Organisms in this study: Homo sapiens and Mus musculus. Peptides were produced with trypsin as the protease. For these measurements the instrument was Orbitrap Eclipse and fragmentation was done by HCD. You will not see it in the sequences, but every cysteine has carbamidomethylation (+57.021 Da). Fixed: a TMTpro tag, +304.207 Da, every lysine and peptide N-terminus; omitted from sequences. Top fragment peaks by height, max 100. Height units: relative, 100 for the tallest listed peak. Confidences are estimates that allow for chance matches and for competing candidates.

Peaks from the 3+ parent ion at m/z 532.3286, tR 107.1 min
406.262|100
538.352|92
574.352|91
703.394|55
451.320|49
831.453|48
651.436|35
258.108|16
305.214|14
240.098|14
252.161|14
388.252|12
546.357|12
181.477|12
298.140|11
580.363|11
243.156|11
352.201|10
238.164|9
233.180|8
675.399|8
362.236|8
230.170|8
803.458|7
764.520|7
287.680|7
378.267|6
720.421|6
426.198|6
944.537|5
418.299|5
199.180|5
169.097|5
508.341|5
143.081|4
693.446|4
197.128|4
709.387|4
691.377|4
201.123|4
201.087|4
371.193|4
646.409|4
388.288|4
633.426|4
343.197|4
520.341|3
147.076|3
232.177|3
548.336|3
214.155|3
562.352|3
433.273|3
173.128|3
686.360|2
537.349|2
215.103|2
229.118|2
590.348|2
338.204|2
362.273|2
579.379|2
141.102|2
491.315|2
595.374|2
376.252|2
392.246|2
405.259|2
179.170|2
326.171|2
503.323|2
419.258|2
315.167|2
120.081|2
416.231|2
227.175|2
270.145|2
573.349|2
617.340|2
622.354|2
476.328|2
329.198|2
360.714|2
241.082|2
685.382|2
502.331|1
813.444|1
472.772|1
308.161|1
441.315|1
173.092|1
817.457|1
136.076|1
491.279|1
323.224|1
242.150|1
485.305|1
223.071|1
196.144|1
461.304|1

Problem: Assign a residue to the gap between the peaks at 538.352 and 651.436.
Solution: The two peaks differ by 113.084; this matches leucine or isoleucine (L/I), residue mass 113.084.

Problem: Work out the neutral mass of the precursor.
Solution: 1593.964 Da. Working: subtract the proton mass 1.00728 from the m/z, then multiply by 3.

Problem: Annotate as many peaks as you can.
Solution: [(451.320, "y1"), (538.352, "y2"), (651.436, "y3"), (764.520, "y4"), (406.262, "b1"), (574.352, "b3"), (703.394, "b4"), (831.453, "b5"), (944.537, "b6"), (520.341, "y2-H2O"), (633.426, "y3-H2O"), (485.305, "b2-H2O"), (685.382, "b4-H2O"), (813.444, "b5-H2O"), (378.267, "a1"), (546.357, "a3"), (675.399, "a4"), (803.458, "a5"), (141.102, "int. PA-CO"), (169.097, "int. PA"), (173.092, "int. AE-CO"), (173.128, "int. LS-CO"), (199.180, "int. LL-CO"), (201.087, "int. AE"), (201.123, "int. LS"), (214.155, "int. QL-CO"), (227.175, "int. LL"), (240.098, "int. EQ-H2O"), (242.150, "int. QL"), (258.108, "int. EQ"), (298.140, "int. PAE"), (371.193, "int. EQL"), (426.198, "int. PAEQ"), (305.214, "whole tag")]

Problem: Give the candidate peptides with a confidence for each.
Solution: TPAEQLLSK
Confidence: 99%
Alternative assignments: none

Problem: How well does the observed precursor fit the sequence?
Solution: That is an error of +3.3 ppm, since the calculated m/z is 532.3268.